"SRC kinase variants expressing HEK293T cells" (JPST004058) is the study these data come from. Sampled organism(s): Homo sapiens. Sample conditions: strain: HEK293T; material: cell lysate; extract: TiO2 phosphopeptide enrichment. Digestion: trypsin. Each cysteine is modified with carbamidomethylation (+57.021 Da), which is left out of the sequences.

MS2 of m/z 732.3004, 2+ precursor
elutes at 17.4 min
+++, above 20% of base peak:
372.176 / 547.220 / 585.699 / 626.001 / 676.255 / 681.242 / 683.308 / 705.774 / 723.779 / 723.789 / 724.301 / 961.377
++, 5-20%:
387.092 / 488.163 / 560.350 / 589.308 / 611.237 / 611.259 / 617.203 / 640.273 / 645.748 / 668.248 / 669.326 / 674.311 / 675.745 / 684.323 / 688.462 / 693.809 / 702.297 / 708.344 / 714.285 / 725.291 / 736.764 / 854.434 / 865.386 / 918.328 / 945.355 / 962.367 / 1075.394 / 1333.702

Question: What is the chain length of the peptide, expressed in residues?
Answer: Residue count: 10.

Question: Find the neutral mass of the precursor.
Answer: 1462.586 Da. Working: subtract the proton mass 1.00728 from the m/z, then multiply by 2.

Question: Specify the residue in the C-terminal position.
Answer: Arginine, R.

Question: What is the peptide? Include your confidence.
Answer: LEEMY[Phospho]EERER (confidence 0.99)

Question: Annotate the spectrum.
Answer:
ion	m/z
y4	589.308
y6	961.377
y8^2	611.237
y9^2	675.745
b3	372.176
y7-NH3	1075.394
p-H3PO4^2	683.308
p-NH3^2	723.789

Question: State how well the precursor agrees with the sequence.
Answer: Theoretical m/z 732.2973; mass error +4.3 ppm.